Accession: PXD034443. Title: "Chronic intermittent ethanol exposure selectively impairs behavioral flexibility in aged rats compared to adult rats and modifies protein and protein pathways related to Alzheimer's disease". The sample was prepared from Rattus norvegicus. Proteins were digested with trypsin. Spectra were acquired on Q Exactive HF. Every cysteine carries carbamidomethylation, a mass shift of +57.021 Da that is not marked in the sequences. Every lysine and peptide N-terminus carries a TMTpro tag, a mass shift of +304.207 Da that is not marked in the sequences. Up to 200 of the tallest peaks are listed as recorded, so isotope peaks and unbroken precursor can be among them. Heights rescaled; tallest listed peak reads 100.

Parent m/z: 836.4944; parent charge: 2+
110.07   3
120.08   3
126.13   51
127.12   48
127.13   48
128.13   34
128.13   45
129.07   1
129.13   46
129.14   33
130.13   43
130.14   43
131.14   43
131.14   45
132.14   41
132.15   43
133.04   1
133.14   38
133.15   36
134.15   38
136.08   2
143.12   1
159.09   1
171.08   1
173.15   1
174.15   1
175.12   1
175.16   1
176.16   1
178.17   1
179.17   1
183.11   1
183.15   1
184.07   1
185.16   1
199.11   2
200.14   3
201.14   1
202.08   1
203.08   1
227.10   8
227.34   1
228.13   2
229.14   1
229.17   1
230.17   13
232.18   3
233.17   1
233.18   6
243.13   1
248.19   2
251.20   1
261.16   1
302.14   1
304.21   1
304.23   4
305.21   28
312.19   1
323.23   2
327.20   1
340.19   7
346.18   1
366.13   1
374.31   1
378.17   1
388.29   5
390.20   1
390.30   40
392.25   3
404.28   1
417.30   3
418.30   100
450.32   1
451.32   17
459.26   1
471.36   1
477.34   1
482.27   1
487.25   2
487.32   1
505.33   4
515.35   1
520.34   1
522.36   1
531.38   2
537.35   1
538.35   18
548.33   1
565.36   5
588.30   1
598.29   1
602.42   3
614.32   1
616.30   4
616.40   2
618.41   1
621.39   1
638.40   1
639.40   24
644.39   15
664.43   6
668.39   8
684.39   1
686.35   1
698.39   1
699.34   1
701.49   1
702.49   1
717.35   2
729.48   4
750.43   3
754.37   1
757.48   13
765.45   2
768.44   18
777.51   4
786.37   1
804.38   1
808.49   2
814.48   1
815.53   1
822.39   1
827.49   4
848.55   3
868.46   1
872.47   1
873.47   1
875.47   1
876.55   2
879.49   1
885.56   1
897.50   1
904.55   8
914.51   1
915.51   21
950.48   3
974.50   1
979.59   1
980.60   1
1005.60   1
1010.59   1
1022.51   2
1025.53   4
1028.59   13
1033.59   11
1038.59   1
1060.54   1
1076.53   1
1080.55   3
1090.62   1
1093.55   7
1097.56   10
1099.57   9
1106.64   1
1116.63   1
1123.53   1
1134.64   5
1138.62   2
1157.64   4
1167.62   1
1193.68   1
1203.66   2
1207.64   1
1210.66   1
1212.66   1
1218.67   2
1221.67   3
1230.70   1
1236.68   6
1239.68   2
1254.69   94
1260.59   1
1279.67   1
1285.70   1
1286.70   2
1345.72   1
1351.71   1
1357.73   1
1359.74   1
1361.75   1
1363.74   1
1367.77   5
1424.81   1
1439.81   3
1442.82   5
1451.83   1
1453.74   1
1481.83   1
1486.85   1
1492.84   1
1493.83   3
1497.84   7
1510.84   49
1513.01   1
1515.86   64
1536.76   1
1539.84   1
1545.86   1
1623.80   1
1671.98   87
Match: LPELFETSK
Confidence: 99%
Modified residues: only the fixed ones
Molecular formula: C65[13C]14H128N12[15N]4O22
Theoretical neutral mass: 1670.9740 Da
Explained intensity: 79%
Bonds covered: 8 of 8
Observed mass: 1670.974 Da
Order not shown by the fragments: none
Labelled peaks: 120.08: imm. F | 126.13: reporter ion | 127.12: reporter ion | 127.13: reporter ion | 128.13: reporter ion | 128.13: reporter ion | 129.13: reporter ion | 129.14: reporter ion | 130.13: reporter ion | 130.14: reporter ion | 131.14: reporter ion | 131.14: reporter ion | 132.14: reporter ion | 132.15: reporter ion | 133.14: reporter ion | 133.15: reporter ion | 134.15: reporter ion | 199.11: int PE-CO | 227.10: int PE | 233.17: int LF-CO | 243.13: int EL | 261.16: int LF | 305.21: intact tag | 340.19: int PEL | 378.17: int FET | 390.20: int ELF | 390.30: a1 | 418.30: b1 | 451.32: y1 | 487.25: int PELF | 515.35: b2 | 520.34: y2-H2O | 538.35: y2 | 616.30: int PELFE | 616.40: a3 | 621.39: y3-H2O | 639.40: y3 | 644.39: b3 | 717.35: int PELFET | 729.48: a4 | 750.43: y4-H2O | 757.48: b4 | 768.44: y4 | 827.49: prec-H2O^2 | 876.55: a5 | 897.50: y5-H2O | 904.55: b5 | 915.51: y5 | 1005.60: a6 | 1010.59: y6-H2O | 1028.59: y6 | 1033.59: b6 | 1106.64: a7 | 1116.63: b7-H2O | 1134.64: b7 | 1157.64: y7 | 1193.68: a8 | 1203.66: b8-H2O | 1221.67: b8 | 1236.68: y8-H2O | 1254.69: y8 | 1671.98: prec